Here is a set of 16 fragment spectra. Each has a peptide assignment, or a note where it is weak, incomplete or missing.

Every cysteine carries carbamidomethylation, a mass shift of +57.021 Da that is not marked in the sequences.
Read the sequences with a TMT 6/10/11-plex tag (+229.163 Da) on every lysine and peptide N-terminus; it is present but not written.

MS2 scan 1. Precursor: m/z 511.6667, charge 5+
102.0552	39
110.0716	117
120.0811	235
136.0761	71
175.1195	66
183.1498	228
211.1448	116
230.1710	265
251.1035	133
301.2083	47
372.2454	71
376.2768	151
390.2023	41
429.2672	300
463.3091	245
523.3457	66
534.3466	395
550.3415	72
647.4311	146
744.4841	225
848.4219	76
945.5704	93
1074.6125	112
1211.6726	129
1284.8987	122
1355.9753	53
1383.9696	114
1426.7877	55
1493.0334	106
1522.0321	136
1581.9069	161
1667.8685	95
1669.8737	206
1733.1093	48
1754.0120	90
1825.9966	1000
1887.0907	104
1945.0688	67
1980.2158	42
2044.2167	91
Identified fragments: 175.1195 (y1); 945.5704 (y6); 1074.6125 (y7); 1211.6726 (y8); 301.2083 (b1); 372.2454 (b2); 429.2672 (b3); 102.0552 (imm(E)); 110.0716 (imm(H)); 230.1710 (cleaved tag)
Assignment: AAGIDEQENWHEGKENIR
Confidence in the match: 90%
Molecular formula: C104[13C]8H174N30[15N]2O36; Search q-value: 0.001; Protein match: Cytosol aminopeptidase (LAP3, P28838); Protein's organism: Homo sapiens; Measured neutral mass: 2553.297 Da; Stretches of unproven order: I4-W10, G13-I17

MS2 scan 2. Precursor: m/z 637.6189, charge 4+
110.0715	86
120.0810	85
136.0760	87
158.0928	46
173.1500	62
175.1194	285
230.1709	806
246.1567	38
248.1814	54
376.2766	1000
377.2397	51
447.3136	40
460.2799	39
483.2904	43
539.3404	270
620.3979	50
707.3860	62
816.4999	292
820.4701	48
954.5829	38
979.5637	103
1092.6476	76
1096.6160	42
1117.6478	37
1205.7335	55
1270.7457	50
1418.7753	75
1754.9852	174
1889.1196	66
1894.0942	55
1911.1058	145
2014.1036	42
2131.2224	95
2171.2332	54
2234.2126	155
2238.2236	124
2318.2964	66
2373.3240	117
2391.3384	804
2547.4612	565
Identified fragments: 175.1194 (y1); 2171.2332 (y14); 377.2397 (b1); 954.5829 (b4); 1117.6478 (b5); 1418.7753 (b8); 1889.1196 (b10); 2131.2224 (b12); 158.0928 (y1-NH3); 2547.4612 (parent); 120.0810 (imm(F)); 136.0760 (imm(Y)); 230.1709 (cleaved tag)
Assignment: FYGKYTAEIKQNLER
Confidence in the match: 99%
Molecular formula: C109[13C]12H190N25[15N]3O31; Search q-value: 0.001; Protein match: Pre-mRNA-splicing factor SYF2 (SYF2, O95926); Protein's organism: Homo sapiens; Measured neutral mass: 2546.446 Da; Stretches of unproven order: Y2-K4, T6-E8, I9-K10, Q11-N12, L13-E14

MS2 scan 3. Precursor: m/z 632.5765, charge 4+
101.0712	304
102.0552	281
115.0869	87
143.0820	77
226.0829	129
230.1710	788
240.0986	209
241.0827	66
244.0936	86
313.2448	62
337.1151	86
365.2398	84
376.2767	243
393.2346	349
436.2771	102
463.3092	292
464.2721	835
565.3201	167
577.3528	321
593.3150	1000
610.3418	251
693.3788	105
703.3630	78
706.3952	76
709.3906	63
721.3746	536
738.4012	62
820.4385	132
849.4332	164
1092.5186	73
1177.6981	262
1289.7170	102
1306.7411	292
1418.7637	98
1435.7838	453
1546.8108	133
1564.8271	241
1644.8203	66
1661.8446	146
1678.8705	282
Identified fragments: 376.2767 (y1); 463.3092 (y2); 577.3528 (y3); 706.3952 (y4); 820.4385 (y5); 1177.6981 (y6); 1306.7411 (y7); 1435.7838 (y8); 1564.8271 (y9); 1678.8705 (y10); 393.2346 (b1); 464.2721 (b2); 593.3150 (b3); 721.3746 (b4); 849.4332 (b5); 1092.5186 (b7); 1289.7170 (y7-NH3); 1418.7637 (y8-NH3); 709.3906 (y8-H2O 2+); 1546.8108 (y9-H2O); 1661.8446 (y10-NH3); 703.3630 (b4-H2O); 365.2398 (a1); 436.2771 (a2); 565.3201 (a3); 693.3788 (a4); 226.0829 (int(NE-H2O)); 244.0936 (int(NE)); 101.0712 (imm(Q)); 102.0552 (imm(E)); 230.1710 (cleaved tag)
Assignment: YAEQQNEEEKNENSK
Confidence in the match: 99%
Molecular formula: C98[13C]12H174N25[15N]3O39; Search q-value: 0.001; Protein match: ATP-dependent RNA helicase DHX29 (DHX29, Q7Z478); Protein's organism: Homo sapiens; Measured neutral mass: 2526.277 Da; Stretches of unproven order: none

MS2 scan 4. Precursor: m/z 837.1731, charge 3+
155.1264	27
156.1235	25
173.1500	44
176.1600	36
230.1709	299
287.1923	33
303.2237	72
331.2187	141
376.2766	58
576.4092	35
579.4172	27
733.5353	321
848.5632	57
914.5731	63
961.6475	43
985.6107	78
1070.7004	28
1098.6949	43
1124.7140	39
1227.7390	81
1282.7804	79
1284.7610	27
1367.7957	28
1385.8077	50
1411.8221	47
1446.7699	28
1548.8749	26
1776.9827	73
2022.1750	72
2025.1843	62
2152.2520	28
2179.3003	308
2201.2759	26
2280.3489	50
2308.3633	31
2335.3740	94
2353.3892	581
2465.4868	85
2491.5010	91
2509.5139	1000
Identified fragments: 376.2766 (y1); 733.5353 (y2); 848.5632 (y3); 961.6475 (y4); 1124.7140 (y5); 1282.7804 (y7); 1411.8221 (y8); 2179.3003 (y13); 331.2187 (b1); 914.5731 (b4); 985.6107 (b5); 1098.6949 (b6); 1227.7390 (b7); 1284.7610 (b8); 1385.8077 (b9); 1548.8749 (b10); 1776.9827 (b12); 1367.7957 (b9-H2O); 303.2237 (a1); 1070.7004 (a6); 2509.5139 (parent); 230.1709 (cleaved tag)
Assignment: TPKEAIEGTYIDKK
Confidence in the match: 99%
Molecular formula: C103[13C]16H197N21[15N]4O32; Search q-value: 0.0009; Protein match: Small ribosomal subunit protein uS17 (RPS11, P62280); Protein's organism: Homo sapiens; Measured neutral mass: 2508.497 Da; Stretches of unproven order: P2-E4

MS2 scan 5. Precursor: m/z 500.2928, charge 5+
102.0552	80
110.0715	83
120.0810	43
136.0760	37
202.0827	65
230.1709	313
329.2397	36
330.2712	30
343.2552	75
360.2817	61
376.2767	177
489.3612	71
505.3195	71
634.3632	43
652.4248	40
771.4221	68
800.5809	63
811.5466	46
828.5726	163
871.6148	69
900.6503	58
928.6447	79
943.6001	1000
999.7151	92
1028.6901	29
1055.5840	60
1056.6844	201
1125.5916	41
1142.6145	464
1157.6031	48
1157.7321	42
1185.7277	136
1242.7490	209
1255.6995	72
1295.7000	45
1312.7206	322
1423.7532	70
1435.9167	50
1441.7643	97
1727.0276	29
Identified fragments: 376.2767 (y1); 505.3195 (y2); 634.3632 (y3); 771.4221 (y4); 1055.5840 (y6); 1142.6145 (y7); 1255.6995 (y8); 1312.7206 (y9); 1441.7643 (y10); 343.2552 (b1); 828.5726 (b3); 943.6001 (b4); 1056.6844 (b5); 1185.7277 (b6); 1242.7490 (b7); 1727.0276 (b11); 1125.5916 (y7-NH3); 1295.7000 (y9-NH3); 1423.7532 (y10-H2O); 811.5466 (b3-NH3); 800.5809 (a3); 1028.6901 (a5); 1157.7321 (a6); 102.0552 (imm(E)); 110.0715 (imm(H)); 230.1709 (cleaved tag)
Assignment: LQKDLEGLSQRHEEK
Confidence in the match: 99%
Molecular formula: C100[13C]12H188N27[15N]3O33; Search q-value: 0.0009; Protein match: Myosin-9 (MYH9, P35579); Protein's organism: Homo sapiens; Measured neutral mass: 2496.428 Da; Stretches of unproven order: Q2-K3, Q10-R11

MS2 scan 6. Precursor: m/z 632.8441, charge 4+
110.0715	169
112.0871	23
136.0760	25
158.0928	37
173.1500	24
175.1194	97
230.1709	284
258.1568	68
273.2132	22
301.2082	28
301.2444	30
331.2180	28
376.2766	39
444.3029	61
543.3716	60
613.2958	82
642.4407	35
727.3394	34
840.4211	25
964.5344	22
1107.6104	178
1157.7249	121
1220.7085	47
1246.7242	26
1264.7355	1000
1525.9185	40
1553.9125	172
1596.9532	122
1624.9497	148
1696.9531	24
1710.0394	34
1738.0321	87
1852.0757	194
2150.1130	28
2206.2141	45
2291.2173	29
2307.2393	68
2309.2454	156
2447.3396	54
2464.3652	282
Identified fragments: 175.1194 (y1); 1553.9125 (b7); 1624.9497 (b8); 1738.0321 (b9); 1852.0757 (b10); 158.0928 (y1-NH3); 258.1568 (y2-CH4SO); 613.2958 (y5-CH4SO); 727.3394 (y6-CH4SO); 840.4211 (y7-CH4SO); 1525.9185 (a7); 1596.9532 (a8); 1710.0394 (a9); 112.0871 (imm(R-NH3)); 136.0760 (imm(Y)); 230.1709 (cleaved tag)
Assignment: MKSYKNNALNPEEM[+15.9949]R
Confidence in the match: 90%
Molecular formula: C100[13C]12H185N26[15N]3O32S2; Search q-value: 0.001; Protein match: Importin subunit alpha-7 (KPNA6, O60684); Protein's organism: Homo sapiens; Measured neutral mass: 2527.347 Da; Stretches of unproven order: M1-N7, P11-M14

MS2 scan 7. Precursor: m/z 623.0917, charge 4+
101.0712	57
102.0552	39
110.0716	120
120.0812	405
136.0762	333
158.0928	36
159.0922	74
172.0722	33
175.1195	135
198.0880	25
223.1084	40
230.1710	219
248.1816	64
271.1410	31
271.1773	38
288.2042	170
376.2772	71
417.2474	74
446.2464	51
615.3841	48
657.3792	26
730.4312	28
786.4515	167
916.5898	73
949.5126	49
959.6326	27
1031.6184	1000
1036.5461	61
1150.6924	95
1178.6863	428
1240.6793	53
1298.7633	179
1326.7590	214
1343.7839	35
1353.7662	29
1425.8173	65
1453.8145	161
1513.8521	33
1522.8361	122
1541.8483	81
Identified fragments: 175.1195 (y1); 288.2042 (y2); 417.2474 (y3); 615.3841 (y5); 786.4515 (y7); 949.5126 (y8); 1036.5461 (y9); 446.2464 (b2); 916.5898 (b4); 1031.6184 (b5); 1178.6863 (b6); 1453.8145 (b8); 158.0928 (y1-NH3); 271.1773 (y2-NH3); 1522.8361 (b9-H2O); 1150.6924 (a6); 1425.8173 (a8); 172.0722 (int(GN)); 271.1410 (int(GNV)); 101.0712 (imm(Q)); 102.0552 (imm(E)); 120.0812 (imm(F)); 136.0762 (imm(Y)); 230.1710 (cleaved tag)
Assignment: SELKDFFQSYGNVVELR
Confidence in the match: 99%
Molecular formula: C108[13C]8H179N25[15N]2O33; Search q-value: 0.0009; Protein match: Ras GTPase-activating protein-binding protein 1 (G3BP1, Q13283); Protein's organism: Homo sapiens; Measured neutral mass: 2488.338 Da; Stretches of unproven order: S1-E2, L3-K4, F7-Q8, G11-N12

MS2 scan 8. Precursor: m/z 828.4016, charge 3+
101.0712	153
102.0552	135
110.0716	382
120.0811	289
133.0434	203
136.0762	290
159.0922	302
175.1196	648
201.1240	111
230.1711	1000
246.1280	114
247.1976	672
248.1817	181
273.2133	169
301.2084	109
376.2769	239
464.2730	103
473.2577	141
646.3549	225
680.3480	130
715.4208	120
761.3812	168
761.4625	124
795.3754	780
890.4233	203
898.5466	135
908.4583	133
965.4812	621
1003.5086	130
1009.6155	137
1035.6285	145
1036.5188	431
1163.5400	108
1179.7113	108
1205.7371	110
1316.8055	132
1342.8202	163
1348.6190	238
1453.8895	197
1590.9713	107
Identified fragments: 175.1196 (y1); 646.3549 (y6); 761.3812 (y7); 890.4233 (y8); 1003.5086 (y9); 1163.5400 (y10); 1348.6190 (y13); 301.2084 (b1); 464.2730 (b2); 680.3480 (b4); 795.3754 (b5); 908.4583 (b6); 965.4812 (b7); 1036.5188 (b8); 273.2133 (a1); 102.0552 (imm(E)); 133.0434 (imm(C(cam))); 136.0762 (imm(Y)); 230.1711 (cleaved tag)
Assignment: AYTDDLGAVGGACLEDEASALR
Confidence in the match: 99%
Molecular formula: C101[13C]4H168N27[15N]O39S; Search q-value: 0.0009; Protein match: WD repeat domain phosphoinositide-interacting protein 2 (WIPI2, Q9Y4P8); Protein's organism: Homo sapiens; Measured neutral mass: 2482.183 Da; Stretches of unproven order: T3-D4, G10-A12, E17-L21

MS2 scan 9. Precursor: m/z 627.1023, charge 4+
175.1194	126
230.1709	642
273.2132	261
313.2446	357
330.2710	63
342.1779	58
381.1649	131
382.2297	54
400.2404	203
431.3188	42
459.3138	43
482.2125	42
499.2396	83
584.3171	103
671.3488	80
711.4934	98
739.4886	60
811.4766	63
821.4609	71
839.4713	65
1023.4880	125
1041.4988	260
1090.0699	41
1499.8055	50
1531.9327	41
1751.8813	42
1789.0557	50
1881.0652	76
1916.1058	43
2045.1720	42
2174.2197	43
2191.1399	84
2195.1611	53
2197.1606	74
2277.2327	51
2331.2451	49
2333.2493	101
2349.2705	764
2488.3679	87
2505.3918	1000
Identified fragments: 175.1194 (y1); 1531.9327 (b7); 1916.1058 (b10); 2331.2451 (b14); 2505.3918 (parent); 230.1709 (cleaved tag)
Assignment: ESEEKLKQQQQESAR
Confidence in the match: 60%
Measured neutral mass: 2504.380 Da

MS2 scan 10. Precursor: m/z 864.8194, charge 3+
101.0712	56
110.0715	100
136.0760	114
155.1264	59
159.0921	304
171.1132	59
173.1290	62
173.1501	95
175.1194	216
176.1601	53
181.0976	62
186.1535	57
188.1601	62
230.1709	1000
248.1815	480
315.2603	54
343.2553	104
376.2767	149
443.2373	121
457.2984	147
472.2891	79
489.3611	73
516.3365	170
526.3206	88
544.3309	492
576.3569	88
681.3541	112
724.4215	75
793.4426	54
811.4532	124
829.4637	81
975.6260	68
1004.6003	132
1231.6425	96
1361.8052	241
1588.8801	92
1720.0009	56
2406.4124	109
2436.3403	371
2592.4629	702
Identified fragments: 175.1194 (y1); 472.2891 (y4); 1231.6425 (y12); 975.6260 (b5); 1361.8052 (b9); 1720.0009 (b13); 2592.4629 (parent); 230.1709 (cleaved tag)
Assignment: STVTKVTADVTSAVMGNPVTR
Confidence in the match: 90%
Molecular formula: C105[13C]8H196N28[15N]2O36S; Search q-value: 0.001; Protein match: SCY1-like protein 2 (SCYL2, Q6P3W7); Protein's organism: Homo sapiens; Measured neutral mass: 2591.436 Da; Stretches of unproven order: S1-K5, V6-D9, V10-A13, V14-N17, P18-T20

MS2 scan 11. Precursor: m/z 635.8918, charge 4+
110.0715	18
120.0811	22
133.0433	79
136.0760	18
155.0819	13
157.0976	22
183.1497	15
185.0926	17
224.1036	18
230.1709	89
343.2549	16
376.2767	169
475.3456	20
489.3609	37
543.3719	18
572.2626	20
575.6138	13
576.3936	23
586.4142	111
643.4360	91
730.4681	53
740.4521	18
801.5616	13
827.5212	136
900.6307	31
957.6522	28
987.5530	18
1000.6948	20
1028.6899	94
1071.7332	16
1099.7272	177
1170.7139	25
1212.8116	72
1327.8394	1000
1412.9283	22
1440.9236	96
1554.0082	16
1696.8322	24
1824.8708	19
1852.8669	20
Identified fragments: 376.2767 (y1); 489.3609 (y2); 586.4142 (y3); 643.4360 (y4); 730.4681 (y5); 827.5212 (y6); 987.5530 (y7); 343.2549 (b1); 801.5616 (b3); 900.6307 (b4); 957.6522 (b5); 1028.6899 (b6); 1099.7272 (b7); 1212.8116 (b8); 1327.8394 (b9); 1440.9236 (b10); 1554.0082 (b11); 1000.6948 (a6); 1071.7332 (a7); 1412.9283 (a10); 155.0819 (int(GP)); 157.0976 (int(VG)); 185.0926 (int(PS)); 133.0433 (imm(C(cam))); 230.1709 (cleaved tag)
Assignment: LKTVGAALDILCPSGPIK
Confidence in the match: 99%
Molecular formula: C107[13C]12H205N24[15N]3O30S; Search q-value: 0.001; Protein match: Beta-galactosidase (GLB1, P16278); Protein's organism: Homo sapiens; Measured neutral mass: 2539.538 Da; Stretches of unproven order: K2-T3

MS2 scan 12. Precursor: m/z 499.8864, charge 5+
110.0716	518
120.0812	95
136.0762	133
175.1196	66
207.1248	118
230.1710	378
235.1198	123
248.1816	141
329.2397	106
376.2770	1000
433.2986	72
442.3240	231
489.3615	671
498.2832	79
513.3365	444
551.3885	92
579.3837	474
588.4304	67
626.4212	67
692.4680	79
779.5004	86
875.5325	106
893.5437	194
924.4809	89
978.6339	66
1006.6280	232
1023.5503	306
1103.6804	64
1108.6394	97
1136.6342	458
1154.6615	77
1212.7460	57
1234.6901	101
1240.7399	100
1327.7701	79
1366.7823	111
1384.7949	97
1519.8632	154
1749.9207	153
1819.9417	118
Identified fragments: 376.2770 (y1); 489.3615 (y2); 588.4304 (y3); 329.2397 (b1); 442.3240 (b2); 579.3837 (b3); 692.4680 (b4); 779.5004 (b5); 893.5437 (b6); 1006.6280 (b7); 1103.6804 (b8); 1240.7399 (b9); 1327.7701 (b10); 1384.7949 (b11); 1749.9207 (b14); 875.5325 (b6-H2O); 1366.7823 (b11-H2O); 551.3885 (a3); 978.6339 (a7); 1212.7460 (a9); 207.1248 (int(PH-CO)); 235.1198 (int(PH)); 110.0716 (imm(H)); 136.0762 (imm(Y)); 230.1710 (cleaved tag)
Assignment: VIHLSNLPHSGYSDSAVLK
Confidence in the match: 99%
Molecular formula: C107[13C]8H185N27[15N]2O32; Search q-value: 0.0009; Protein match: Matrin-3 (MATR3, P43243); Protein's organism: Homo sapiens; Measured neutral mass: 2494.396 Da; Stretches of unproven order: Y12-D14, S15-A16

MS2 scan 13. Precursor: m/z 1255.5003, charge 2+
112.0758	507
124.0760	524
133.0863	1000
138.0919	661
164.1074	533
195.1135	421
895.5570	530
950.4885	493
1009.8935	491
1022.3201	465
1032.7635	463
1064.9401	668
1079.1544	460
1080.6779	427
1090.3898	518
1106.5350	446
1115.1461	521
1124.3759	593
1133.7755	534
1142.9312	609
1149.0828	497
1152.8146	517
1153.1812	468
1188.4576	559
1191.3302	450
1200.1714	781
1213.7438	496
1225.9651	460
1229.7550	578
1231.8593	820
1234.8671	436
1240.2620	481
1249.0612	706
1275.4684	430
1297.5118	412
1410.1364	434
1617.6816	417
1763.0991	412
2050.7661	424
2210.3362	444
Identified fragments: none made
Assignment: DVECGEGHFCHDNQTCCR
Confidence in the match: 60%
Measured neutral mass: 2508.986 Da

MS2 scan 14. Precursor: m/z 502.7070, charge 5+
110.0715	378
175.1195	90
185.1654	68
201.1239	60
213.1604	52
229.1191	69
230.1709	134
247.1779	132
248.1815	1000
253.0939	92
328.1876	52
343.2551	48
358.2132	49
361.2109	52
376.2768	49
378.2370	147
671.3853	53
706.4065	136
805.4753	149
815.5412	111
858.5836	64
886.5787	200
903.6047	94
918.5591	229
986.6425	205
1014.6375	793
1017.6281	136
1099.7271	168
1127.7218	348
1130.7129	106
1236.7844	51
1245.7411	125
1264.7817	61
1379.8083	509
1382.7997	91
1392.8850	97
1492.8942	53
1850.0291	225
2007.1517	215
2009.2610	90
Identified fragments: 175.1195 (y1); 1264.7817 (y8); 1379.8083 (y9); 1492.8942 (y10); 361.2109 (b1); 1017.6281 (b5); 1130.7129 (b6); 1245.7411 (b7); 230.1709 (cleaved tag)
Assignment: MGIEKLDILTELKYR
Confidence in the match: 90%
Molecular formula: C106[13C]12H200N23[15N]3O30S; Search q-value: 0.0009; Protein match: F-box only protein 43 (FBXO43, Q4G163); Protein's organism: Homo sapiens; Measured neutral mass: 2508.499 Da; Stretches of unproven order: G2-K5, I8-Y14

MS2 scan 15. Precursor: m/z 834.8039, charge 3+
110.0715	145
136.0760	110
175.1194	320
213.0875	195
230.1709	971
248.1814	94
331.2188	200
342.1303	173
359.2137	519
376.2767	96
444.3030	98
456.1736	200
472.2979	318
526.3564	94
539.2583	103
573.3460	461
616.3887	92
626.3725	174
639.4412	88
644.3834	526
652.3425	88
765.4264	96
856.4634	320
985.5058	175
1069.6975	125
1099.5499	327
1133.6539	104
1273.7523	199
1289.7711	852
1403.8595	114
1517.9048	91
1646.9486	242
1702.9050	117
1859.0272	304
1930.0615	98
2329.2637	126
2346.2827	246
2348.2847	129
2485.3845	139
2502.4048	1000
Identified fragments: 175.1194 (y1); 539.2583 (y4); 652.3425 (y5); 765.4264 (y6); 1403.8595 (y10); 1517.9048 (y11); 1646.9486 (y12); 1859.0272 (y14); 1930.0615 (y15); 359.2137 (b1); 472.2979 (b2); 573.3460 (b3); 644.3834 (b4); 856.4634 (b6); 985.5058 (b7); 1099.5499 (b8); 1273.7523 (y9-NH3); 626.3725 (b4-H2O); 331.2188 (a1); 444.3030 (a2); 616.3887 (a4); 2502.4048 (parent); 213.0875 (int(PD)); 342.1303 (int(PDE)); 456.1736 (int(PDEN)); 526.3564 (int(PAK)); 639.4412 (int(IPAK)); 136.0760 (imm(Y)); 230.1709 (cleaved tag)
Assignment: ELTAPDENIPAKILSYNR
Confidence in the match: 99%
Molecular formula: C106[13C]8H186N26[15N]2O34; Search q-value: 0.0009; Protein match: DNA topoisomerase 1 (TOP1, P11387); Protein's organism: Homo sapiens; Measured neutral mass: 2501.390 Da; Stretches of unproven order: P5-D6, I9-K12, S15-N17

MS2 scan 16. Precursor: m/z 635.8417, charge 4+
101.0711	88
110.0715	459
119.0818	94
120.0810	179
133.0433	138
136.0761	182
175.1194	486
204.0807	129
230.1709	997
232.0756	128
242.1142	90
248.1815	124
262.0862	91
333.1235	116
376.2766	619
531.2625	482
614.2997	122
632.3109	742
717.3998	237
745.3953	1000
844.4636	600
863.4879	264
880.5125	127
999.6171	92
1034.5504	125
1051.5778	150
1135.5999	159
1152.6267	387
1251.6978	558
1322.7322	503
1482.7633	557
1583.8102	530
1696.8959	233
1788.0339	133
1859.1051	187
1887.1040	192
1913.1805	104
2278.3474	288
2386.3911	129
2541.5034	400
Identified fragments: 175.1194 (y1); 880.5125 (y7); 1051.5778 (y9); 1152.6267 (y10); 1251.6978 (y11); 1322.7322 (y12); 1482.7633 (y13); 1583.8102 (y14); 1696.8959 (y15); 531.2625 (b3); 632.3109 (b4); 745.3953 (b5); 844.4636 (b6); 863.4879 (y7-NH3); 1034.5504 (y9-NH3); 1135.5999 (y10-NH3); 614.2997 (b4-H2O); 717.3998 (a5); 204.0807 (int(CA-CO)); 232.0756 (int(CA)); 262.0862 (int(TC)); 333.1235 (int(TCA)); 101.0711 (imm(Q)); 133.0433 (imm(C(cam))); 230.1709 (cleaved tag)
Assignment: EGDTLVLTCAVTGNPRPNQIR
Confidence in the match: 99%
Molecular formula: C104[13C]4H183N32[15N]O35S; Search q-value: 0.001; Protein match: Cell adhesion molecule 4 (CADM4, Q8NFZ8); Protein's organism: Homo sapiens; Measured neutral mass: 2539.338 Da; Stretches of unproven order: E1-D3, G13-N14, P15-I20

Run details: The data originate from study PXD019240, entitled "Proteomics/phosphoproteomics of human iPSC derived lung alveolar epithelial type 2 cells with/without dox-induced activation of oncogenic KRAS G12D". Sample source (organism): Homo sapiens. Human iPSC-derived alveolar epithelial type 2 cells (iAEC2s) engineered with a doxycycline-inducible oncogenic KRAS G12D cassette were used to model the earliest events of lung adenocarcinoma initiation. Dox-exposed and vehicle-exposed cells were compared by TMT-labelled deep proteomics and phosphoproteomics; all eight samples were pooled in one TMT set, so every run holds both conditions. The enzyme used for digestion was trypsin. Recorded on Q Exactive HF-X. Fragment m/z values are singly charged equivalents where a charge could be assigned, and as recorded otherwise.